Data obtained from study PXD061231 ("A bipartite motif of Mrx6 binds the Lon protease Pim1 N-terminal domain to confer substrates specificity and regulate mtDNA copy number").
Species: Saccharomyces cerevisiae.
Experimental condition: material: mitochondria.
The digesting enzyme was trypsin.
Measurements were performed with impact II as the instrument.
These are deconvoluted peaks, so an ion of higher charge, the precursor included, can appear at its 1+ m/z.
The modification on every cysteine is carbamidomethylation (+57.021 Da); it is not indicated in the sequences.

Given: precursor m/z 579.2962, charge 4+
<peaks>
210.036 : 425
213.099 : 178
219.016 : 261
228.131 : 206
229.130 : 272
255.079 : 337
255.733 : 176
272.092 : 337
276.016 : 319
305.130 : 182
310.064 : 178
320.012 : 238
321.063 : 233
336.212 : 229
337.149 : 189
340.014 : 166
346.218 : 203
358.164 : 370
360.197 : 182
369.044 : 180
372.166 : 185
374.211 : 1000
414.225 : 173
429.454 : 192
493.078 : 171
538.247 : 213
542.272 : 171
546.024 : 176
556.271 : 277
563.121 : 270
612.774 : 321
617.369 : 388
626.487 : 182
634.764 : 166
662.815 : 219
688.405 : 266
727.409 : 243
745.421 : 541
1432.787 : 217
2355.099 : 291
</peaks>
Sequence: AYHFLM(+15.99)LFDSSAAVQSEILR
Confidence in the match: 60%
Fragment matches: 745.421: y6; 617.369: y5; 727.409: y6-H2O; 372.166: b3